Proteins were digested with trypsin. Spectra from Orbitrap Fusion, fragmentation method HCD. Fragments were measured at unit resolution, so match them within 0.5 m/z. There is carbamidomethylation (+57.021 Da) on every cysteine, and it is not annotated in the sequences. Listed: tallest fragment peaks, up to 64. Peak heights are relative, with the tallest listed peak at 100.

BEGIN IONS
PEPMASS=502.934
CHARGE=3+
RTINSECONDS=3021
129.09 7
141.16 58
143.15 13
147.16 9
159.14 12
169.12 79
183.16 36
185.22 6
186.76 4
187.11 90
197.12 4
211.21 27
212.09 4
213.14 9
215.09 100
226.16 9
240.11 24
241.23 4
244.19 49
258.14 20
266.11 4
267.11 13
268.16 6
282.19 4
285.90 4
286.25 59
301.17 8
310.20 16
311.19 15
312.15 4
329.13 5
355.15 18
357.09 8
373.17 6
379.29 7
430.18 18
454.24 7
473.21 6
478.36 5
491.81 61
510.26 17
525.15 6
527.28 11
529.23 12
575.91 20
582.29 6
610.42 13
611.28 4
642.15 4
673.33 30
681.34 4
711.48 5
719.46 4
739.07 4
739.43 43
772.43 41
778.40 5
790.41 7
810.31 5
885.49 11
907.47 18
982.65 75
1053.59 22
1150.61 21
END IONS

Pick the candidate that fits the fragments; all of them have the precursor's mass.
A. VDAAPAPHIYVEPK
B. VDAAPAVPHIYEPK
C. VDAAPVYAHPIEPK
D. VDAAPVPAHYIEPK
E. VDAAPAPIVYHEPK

Answer: E, VDAAPAPIVYHEPK.

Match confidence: 0.99
Annotated peaks:
129.09: y1-H2O
147.16: y1
187.11: a2
197.12: b2-H2O
215.09: b2
226.16: y2-H2O
244.19: y2
258.14: a3
286.25: b3
355.15: y3-H2O
357.09: b4
373.17: y3
454.24: b5
491.81: y8²⁺
510.26: y4
525.15: b6
527.28: y9²⁺
575.91: y10²⁺
673.33: y5
681.34: b13²⁺
772.43: y6
885.49: y7
982.65: y8
1053.59: y9
1150.61: y10